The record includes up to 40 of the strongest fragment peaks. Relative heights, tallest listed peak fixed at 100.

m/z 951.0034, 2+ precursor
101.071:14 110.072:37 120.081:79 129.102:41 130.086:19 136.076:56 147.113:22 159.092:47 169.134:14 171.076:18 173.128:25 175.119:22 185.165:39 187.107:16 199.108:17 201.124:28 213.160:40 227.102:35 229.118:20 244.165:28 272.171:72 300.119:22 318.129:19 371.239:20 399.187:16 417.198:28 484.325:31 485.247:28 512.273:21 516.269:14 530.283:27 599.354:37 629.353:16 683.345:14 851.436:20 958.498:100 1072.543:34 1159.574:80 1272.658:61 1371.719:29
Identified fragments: {"175.119": "y1+ +R", "272.171": "y2+ +P", "371.239": "y3+ +V", "484.325": "y4+ +I", "599.354": "y5+ +D", "958.498": "y8+ +PFD", "1072.543": "y9+ +N", "1159.574": "y10+ +S", "1272.658": "y11+ +L", "1371.719": "y12+ +V", "213.160": "b2+ +IV", "530.283": "b5+ +STE", "629.353": "b6+ +V", "512.273": "b5-H2O+", "185.165": "a2+", "173.128": "internal LS-CO", "187.107": "internal VS", "201.124": "internal LS", "229.118": "internal EV", "300.119": "internal STE-H2O", "318.129": "internal STE", "417.198": "internal VSTE", "120.081": "immonium F"}
Peptide matches:
1) IVSTEVLSNPFDDIVPR - near certain
Theoretical neutral mass: 1899.9942 Da | Backbone bonds with an ion: 11 of 16 | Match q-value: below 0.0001 | Protein: Spliceosome-associated protein CWC27 homolog (Dmel\CG10907, Q9VTN7) | Location: 161-177 | Protein's organism: Drosophila melanogaster | Residues the ladder does not order: I1-V2, S3-E5, P10-D12

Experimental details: Taxon: Drosophila melanogaster. Digestion was done with trypsin. Spectra were acquired by HCD fragmentation; the instrument was Q Exactive.